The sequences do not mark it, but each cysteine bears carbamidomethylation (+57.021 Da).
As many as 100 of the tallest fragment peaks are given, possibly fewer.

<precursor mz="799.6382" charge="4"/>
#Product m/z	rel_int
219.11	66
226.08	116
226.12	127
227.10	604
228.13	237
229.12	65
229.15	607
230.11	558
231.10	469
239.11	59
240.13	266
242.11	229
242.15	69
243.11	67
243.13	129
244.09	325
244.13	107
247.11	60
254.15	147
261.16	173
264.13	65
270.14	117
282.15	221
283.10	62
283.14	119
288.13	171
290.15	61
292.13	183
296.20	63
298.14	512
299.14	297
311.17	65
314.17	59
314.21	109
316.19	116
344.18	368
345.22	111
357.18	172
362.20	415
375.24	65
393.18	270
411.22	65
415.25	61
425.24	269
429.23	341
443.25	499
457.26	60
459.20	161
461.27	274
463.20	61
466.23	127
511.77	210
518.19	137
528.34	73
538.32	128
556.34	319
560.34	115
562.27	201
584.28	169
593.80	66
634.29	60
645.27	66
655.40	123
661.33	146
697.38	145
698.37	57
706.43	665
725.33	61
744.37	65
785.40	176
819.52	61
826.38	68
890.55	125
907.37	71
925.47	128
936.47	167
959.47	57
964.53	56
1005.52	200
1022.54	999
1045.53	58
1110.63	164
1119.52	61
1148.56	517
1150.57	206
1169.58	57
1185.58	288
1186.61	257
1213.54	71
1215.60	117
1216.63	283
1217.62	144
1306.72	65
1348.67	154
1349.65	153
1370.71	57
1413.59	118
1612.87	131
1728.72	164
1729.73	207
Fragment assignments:
261.16 → y2+
362.20 → y3+
461.27 → y4+
560.34 → y5+
925.47 → y8+
1022.54 → y9+
511.77 → y9++
1185.58 → y10+
1348.67 → y11+
314.21 → b3+
443.25 → b4+
556.34 → b5+
655.40 → b6+
244.13 → y2-NH3+
1005.52 → y9-NH3+
296.20 → b3-H2O+
425.24 → b4-H2O+
538.32 → b5-H2O+
415.25 → a4+
528.34 → a5+
344.18 → internal TEI
393.18 → internal TQY
463.20 → internal PNNH
562.27 → internal PNNHV
Sequence: LVTEIVQNGDDFTWTQYYPNNHVVTNK - probable, 90%
Molecular formula: C144H211N37O46
Explained intensity: 31%
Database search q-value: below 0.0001
From protein: Gastrotropin (fabp6, Q6IMW5)
Observed mass: 3194.524 Da

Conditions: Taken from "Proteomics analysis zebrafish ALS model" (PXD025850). Sample source (organism): Danio rerio. Proteomics of 6 day old zebrafish larvae comparing a stable C9orf72 knockdown line (C9-miR, synthetic miRNA) with wild-type siblings. The study asks how reduced C9orf72 function alters the larval proteome in an ALS/FTD model. Recorded for this sample: material: whole larvae; time: 6 days post fertilization. Digestion of the proteins employed trypsin. Instrument: Q Exactive.